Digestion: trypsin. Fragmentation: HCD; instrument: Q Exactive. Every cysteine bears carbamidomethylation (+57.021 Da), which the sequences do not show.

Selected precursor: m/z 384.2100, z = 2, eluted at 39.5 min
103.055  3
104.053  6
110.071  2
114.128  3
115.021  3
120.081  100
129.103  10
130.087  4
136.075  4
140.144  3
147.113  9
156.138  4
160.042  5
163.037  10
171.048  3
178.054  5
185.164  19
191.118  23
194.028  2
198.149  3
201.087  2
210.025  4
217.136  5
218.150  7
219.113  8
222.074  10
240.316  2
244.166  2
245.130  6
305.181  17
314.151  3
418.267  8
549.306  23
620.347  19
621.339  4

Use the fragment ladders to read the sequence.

For the precursor at m/z 384.2100 in charge state 2+, the neutral mass is 766.405 Da.

With water plus a proton (19.018) as the starting point, the y ladder from the C-terminus reads:
y1 147.113: +128.095 = K
y2 218.150: +71.037 = A
y3 305.181: +87.031 = S
y4 418.267: +113.086 = L/I
y5 549.306: +131.039 = M
y6 620.347: +71.041 = A
Gap between the last y ion and the whole peptide (MH+): 147.07 = F

FAMLSAK matches; calculated mass 766.405 Da. Note that the steps do not separate L from I.

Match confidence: secure, 99%
Labelled peaks: M immonium 104.053, F immonium 120.081, y1-H2O 129.103, y1-NH3 130.087, y1 147.113, a2 191.118, int. ML-CO 217.136, y2 218.150, b2 219.113, int. ML 245.130, y3 305.181, y4 418.267, y5 549.306, y6 620.347